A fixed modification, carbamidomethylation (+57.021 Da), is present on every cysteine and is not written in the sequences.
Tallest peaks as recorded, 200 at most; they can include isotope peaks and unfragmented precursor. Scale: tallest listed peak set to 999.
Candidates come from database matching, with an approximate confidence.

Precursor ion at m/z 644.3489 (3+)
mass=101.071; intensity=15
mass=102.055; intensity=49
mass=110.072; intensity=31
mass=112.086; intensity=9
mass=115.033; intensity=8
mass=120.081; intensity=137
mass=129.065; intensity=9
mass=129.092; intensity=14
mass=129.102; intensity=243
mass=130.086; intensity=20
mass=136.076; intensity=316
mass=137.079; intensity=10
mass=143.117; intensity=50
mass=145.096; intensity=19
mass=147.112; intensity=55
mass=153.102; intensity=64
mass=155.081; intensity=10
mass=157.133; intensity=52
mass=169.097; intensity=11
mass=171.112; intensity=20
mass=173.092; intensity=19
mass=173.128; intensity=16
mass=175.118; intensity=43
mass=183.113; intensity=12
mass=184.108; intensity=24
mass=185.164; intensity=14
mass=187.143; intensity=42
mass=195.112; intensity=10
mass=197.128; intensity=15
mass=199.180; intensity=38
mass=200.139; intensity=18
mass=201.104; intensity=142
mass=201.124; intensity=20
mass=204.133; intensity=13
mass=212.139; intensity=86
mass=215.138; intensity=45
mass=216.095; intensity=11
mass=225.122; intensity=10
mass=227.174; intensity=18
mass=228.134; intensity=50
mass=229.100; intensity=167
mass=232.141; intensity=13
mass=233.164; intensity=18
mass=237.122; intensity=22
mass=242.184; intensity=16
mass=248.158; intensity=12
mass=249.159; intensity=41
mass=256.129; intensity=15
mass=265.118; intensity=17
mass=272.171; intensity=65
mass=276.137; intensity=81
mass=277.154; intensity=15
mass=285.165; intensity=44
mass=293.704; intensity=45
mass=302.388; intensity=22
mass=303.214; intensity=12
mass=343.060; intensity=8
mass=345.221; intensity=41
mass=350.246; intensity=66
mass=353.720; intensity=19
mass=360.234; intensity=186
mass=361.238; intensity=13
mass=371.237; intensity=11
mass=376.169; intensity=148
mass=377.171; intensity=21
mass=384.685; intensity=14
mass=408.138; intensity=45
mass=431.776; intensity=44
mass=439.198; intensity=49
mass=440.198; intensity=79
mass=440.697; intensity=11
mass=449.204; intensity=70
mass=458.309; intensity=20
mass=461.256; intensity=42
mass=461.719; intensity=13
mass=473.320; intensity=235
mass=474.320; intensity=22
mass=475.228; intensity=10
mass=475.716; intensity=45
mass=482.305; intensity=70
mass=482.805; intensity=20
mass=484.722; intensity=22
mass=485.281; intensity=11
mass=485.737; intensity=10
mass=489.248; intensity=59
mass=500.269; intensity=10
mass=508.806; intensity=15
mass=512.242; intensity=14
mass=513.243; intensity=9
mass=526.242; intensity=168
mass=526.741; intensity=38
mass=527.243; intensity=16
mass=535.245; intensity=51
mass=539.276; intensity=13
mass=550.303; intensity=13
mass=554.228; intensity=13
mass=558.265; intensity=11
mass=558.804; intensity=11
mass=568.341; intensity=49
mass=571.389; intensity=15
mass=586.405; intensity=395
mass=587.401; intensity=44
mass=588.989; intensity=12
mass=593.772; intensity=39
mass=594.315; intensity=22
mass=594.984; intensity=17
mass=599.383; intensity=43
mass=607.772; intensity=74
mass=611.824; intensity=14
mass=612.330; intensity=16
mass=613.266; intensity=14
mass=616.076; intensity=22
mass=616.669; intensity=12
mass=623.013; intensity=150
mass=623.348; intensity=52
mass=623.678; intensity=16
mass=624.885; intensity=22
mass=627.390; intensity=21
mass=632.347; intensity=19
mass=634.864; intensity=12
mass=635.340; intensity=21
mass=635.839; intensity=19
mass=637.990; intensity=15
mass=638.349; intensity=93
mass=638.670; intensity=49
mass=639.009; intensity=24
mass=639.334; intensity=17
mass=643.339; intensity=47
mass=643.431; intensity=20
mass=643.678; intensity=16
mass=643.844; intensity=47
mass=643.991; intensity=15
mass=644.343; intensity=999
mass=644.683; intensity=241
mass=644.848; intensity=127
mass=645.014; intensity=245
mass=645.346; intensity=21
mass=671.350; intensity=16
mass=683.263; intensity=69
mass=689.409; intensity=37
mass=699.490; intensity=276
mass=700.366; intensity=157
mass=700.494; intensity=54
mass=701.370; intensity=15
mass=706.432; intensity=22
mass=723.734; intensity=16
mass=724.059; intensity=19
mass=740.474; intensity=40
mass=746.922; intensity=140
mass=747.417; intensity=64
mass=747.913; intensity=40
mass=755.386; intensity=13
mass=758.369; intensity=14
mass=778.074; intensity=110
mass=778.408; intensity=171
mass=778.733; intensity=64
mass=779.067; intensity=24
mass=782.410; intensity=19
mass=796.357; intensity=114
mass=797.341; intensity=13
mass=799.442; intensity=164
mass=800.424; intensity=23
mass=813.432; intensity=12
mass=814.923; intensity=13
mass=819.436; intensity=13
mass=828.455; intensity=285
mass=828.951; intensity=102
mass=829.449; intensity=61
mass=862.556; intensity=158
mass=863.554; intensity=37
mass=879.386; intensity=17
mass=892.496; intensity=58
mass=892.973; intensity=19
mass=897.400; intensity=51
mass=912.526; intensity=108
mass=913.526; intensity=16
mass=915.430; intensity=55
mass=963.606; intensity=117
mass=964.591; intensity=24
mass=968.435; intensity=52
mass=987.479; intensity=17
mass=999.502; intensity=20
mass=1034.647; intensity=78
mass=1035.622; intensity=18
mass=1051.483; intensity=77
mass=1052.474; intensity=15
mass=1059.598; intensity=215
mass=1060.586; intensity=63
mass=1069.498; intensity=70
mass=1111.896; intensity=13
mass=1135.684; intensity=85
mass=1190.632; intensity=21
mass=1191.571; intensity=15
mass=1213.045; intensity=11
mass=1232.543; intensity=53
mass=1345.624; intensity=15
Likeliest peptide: M(+15.99)KYDEITATYLLLGRK (confident)
Error: +0.8 ppm
Cleavages seen: 15 of 15
Species: Homo sapiens
Precursor neutral mass: 1930.025 Da
Peak labels:
102.055  Imm-E
112.086  Imm-R-NH3
129.102  y1-H2O
130.086  y1-NH3
136.076  Imm-Y
137.079  Imm-Y M+1
143.117  LG-CO internal
145.096  TA-CO internal
147.112  y1
155.081  TA-H2O internal
171.112  LG internal
173.092  TA internal
187.143  IT-CO internal
197.128  IT-H2O internal
199.180  LL-CO internal
212.139  b2-CH4SO
215.138  IT internal
227.174  LL internal
237.122  TY-CO internal
249.159  YL-CO internal
265.118  TY internal
276.137  b2
277.154  YL internal
293.704  y5++
303.214  y2
350.246  y6++
360.234  y3
361.238  y3 M+1
408.138  YDE internal
431.776  y7++
439.198  b3
440.198  b7-H2O++
440.697  b7-H2O++ M+1
449.204  b7++
473.320  y4
474.320  y4 M+1
475.716  b8-H2O++
482.305  y8++
482.805  y8++ M+1
484.722  b8++
508.806  y9-H2O++
526.242  b9-H2O++
526.741  b9-H2O++ M+1
527.243  b9-H2O++ M+2
535.245  b9++
554.228  b4
568.341  y10++
586.405  y5
607.772  b10-H2O++
623.013  prec-CH4SO+++
623.348  prec-CH4SO+++ M+1
623.678  prec-CH4SO+++ M+2
624.885  y11++
638.349  prec-H2O+++
638.670  prec-NH3+++
639.009  prec-NH3+++ M+1
644.343  prec+++
644.683  prec+++ M+1
645.014  prec+++ M+2
645.346  prec+++ M+3
683.263  b5
689.409  y12++
699.490  y6
700.494  y6 M+1
746.922  y13++
747.417  y13++ M+1
747.913  y13++ M+2
796.357  b6
814.923  b14++
819.436  y14-H2O++
828.455  y14++
828.951  y14++ M+1
829.449  y14++ M+2
862.556  y7
863.554  y7 M+1
879.386  b7-H2O
892.496  y15++
892.973  b15++
897.400  b7
963.606  y8
968.435  b8
1034.647  y9
1051.483  b9-H2O
1052.474  b9-NH3
1069.498  b9
1135.684  y10
1232.543  b10
1345.624  b11

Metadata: In terms of species, the sample is from Homo sapiens. enzyme=trypsin. Ions fragmented via HCD.